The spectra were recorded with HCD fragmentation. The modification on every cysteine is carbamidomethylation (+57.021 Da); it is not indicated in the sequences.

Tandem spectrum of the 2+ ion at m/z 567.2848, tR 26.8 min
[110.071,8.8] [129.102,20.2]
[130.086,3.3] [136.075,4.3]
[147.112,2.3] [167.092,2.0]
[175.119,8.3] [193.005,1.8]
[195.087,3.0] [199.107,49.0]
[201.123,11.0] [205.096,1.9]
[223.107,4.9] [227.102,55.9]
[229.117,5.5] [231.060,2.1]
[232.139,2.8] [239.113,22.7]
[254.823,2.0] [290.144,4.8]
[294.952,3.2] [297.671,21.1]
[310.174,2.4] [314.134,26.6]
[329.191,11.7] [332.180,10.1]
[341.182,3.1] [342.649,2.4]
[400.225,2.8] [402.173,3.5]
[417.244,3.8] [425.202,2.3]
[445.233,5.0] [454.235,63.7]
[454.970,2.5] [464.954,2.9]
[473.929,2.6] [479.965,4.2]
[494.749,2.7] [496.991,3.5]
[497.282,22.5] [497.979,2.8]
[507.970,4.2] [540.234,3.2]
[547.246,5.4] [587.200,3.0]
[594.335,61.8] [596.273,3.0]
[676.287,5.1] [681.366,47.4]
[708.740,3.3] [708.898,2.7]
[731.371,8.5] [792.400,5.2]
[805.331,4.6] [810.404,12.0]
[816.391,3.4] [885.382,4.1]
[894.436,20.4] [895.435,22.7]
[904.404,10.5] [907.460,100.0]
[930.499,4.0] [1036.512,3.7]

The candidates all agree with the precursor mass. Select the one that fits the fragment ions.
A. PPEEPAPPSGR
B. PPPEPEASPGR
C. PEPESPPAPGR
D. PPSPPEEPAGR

Candidate C, PEPESPPAPGR.

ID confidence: firm, 99%
Fragment matches: {"y_1": 175.119, "y_2": 232.139, "y_3": 329.191, "y_4": 400.225, "y_5": 497.282, "y_6": 594.335, "y_6 2+": 297.671, "y_7": 681.366, "y_7 2+": 341.182, "y_8": 810.404, "y_9": 907.460, "y_9 2+": 454.235, "y_10": 1036.512, "b_2": 227.102, "b_5": 540.234, "y_7-H2O 2+": 332.180, "y_8-H2O": 792.400, "y_9-H2O 2+": 445.233, "a_2": 199.107, "int PES": 314.134}